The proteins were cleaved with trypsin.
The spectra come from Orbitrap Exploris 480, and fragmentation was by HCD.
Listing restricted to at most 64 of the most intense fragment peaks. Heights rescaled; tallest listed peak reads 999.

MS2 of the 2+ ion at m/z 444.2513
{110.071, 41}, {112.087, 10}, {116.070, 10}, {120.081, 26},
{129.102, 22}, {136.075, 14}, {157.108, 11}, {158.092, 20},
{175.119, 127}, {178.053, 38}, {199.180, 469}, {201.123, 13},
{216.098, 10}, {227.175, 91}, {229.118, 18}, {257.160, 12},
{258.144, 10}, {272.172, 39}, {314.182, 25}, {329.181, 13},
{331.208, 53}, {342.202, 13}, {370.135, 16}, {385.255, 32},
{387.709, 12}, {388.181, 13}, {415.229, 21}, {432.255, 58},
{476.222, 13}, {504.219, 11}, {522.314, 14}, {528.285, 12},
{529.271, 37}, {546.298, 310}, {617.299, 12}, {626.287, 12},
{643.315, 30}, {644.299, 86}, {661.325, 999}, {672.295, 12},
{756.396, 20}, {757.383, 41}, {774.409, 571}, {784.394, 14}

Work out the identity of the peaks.
661.325  y6
774.409  y7
199.180  a2
546.298  y5
175.119  y1
227.175  b2
644.299  y6-NH3
432.255  y4
331.208  y3
757.383  y7-NH3
529.271  y5-NH3
643.315  y6-H2O
314.182  y3-NH3
415.229  y4-NH3
756.396  y7-H2O
158.092  y1-NH3
229.118  int(LD)
201.123  int(LD-CO)
342.202  b3
528.285  y5-H2O
387.709  y7^2
257.160  y2-NH3
157.108  y1-H2O
258.144  int(TGV)
112.087  R-NH3 immonium
216.098  int(NT)

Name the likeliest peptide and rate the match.
ILDNTGVR, probability 99%